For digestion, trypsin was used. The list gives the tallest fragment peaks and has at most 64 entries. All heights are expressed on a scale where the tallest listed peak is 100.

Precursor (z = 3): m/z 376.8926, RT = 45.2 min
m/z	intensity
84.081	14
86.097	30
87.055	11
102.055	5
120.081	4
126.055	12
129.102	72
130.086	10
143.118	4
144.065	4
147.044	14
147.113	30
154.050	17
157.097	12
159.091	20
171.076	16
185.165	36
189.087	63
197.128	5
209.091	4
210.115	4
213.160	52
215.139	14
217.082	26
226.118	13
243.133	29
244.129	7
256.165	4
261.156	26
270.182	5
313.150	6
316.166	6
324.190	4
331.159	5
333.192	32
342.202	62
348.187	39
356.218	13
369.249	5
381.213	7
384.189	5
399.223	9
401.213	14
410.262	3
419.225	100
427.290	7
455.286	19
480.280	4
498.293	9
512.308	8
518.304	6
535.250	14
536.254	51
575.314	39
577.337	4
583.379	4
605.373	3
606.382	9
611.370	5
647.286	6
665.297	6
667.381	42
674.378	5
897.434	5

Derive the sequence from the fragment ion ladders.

Precursor record: m/z 376.8926 | charge 3+ | neutral mass 1127.656 Da.

Reading from the C-terminal end, the y series starts at water plus a proton (19.018):
y1 147.113: +128.095 = K
y2 261.156: +114.043 = N
y3 348.187: +87.031 = S
y4 419.225: +71.038 = A
y 575.314: +156.089 = possibly R, or G + V
y 674.378: +99.064 = V
From the last y ion to the intact peptide (MH+): 454.29 = unidentified residues

The b series is read from the N-terminus and starts from a proton (1.007):
b2 213.160: +212.153 = possibly L/I + V
b3 342.202: +129.042 = E
b4 455.286: +113.084 = L/I
b 611.370: +156.084 = possibly R, or G + V

Across the two ladders, b 611.370 to the complement of y 575.314: 57.01 = G
Across the two ladders, b 611.370 to the complement of y 419.225: 99.08 = V

Result: (212.153 Da)ELVGVASNK, incomplete where a mass is shown. Mass does not tell L from I, so L stands for either.

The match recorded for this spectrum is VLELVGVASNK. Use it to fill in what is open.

- VL: calculated 212.152, observed 212.153
The peptide's calculated mass is 1127.655 Da.

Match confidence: near certain
Fragment matches: [(147.113, "y1 +K"), (261.156, "y2 +N"), (348.187, "y3 +S"), (419.225, "y4 +A"), (210.115, "y4 2+"), (575.314, "y6 +GV"), (674.378, "y7 +V"), (213.160, "b2 +VL"), (342.202, "b3 +E"), (455.286, "b4 +L"), (611.370, "b6 +VG"), (129.102, "y1-H2O"), (130.086, "y1-NH3"), (244.129, "y2-NH3"), (331.159, "y3-NH3"), (401.213, "y4-H2O"), (324.190, "b3-H2O"), (185.165, "a2"), (427.290, "a4"), (583.379, "a6"), (157.097, "internal VG"), (215.139, "internal LE-CO"), (243.133, "internal LE"), (256.165, "internal VGV"), (270.182, "internal LVG"), (356.218, "internal LEL"), (369.249, "internal LVGV"), (399.223, "internal ELVG"), (84.081, "immonium K-NH3"), (86.097, "immonium L/I"), (87.055, "immonium N"), (102.055, "immonium E")]